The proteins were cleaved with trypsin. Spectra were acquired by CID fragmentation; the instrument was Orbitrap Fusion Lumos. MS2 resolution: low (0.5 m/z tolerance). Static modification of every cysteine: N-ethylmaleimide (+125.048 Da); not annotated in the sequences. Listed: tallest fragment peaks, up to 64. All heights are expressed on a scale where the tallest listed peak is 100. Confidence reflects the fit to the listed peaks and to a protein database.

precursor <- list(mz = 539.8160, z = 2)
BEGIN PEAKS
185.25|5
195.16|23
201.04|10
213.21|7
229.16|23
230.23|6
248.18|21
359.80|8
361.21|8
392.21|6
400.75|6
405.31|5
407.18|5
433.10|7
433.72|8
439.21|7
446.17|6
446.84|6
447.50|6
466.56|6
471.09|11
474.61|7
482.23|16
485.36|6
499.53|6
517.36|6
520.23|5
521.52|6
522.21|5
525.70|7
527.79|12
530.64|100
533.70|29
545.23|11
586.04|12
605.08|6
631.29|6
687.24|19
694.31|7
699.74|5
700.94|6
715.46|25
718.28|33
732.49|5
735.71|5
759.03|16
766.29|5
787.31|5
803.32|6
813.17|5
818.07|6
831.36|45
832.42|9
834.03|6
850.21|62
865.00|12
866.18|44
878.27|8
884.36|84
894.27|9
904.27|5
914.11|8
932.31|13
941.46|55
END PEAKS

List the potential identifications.
1. HGPLEALITK (almost certain)

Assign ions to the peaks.
530.64: p-H2O++, 884.36: y8, 941.46: y9, 831.36: b8, 718.28: b7, 195.16: b2, 248.18: y2, 932.31: b9, 471.09: y9++, 545.23: y5, 832.42: b8 13C, 359.80: b7++, 361.21: y3, 605.08: b6, 405.31: b4, 787.31: y7